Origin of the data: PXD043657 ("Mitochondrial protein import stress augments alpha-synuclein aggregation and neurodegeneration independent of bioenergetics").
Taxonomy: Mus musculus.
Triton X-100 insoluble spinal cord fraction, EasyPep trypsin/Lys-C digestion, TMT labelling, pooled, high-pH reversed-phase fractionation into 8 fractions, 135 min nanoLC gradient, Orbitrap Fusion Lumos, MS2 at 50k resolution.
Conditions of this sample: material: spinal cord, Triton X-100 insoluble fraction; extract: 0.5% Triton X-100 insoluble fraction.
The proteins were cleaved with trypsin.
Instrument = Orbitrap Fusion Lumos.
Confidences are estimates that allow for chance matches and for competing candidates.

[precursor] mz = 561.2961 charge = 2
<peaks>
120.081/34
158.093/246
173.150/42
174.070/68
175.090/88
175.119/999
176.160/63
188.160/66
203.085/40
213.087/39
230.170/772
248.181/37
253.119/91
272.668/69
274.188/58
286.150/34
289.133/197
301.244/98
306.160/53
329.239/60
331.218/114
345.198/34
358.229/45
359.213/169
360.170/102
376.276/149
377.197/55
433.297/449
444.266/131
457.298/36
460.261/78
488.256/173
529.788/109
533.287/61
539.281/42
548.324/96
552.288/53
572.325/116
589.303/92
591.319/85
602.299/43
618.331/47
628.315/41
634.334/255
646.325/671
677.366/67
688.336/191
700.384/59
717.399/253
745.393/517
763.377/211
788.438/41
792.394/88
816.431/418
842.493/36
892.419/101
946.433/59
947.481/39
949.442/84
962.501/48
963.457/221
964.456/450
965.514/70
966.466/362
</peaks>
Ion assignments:
  175.119 y1 +R
  306.160 y2 +M
  377.197 y3 +A
  533.287 y5 +GV
  634.334 y6 +T
  763.377 y7 +E
  359.213 b1 +(tmt)-E
  488.256 b2 +E
  589.303 b3 +T
  646.325 b4 +G
  745.393 b5 +V
  816.431 b6 +A
  158.093 y1-NH3
  289.133 y2-NH3
  360.170 y3-NH3
  628.315 b4-H2O
  331.218 a1
  460.261 a2
  618.331 a4
  717.399 a5
  788.438 a6
  552.288 precursor-H2O²⁺
  175.090 internal AM-CO
  203.085 internal AM
  230.170 cleaved tag
Shortlist:
  (tmt)-EETGVAMR [high, 99%]
Bond coverage: 7 of 7
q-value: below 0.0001
Species: Mus musculus
Neutral mass: 1120.578 Da
Order taken from the database: none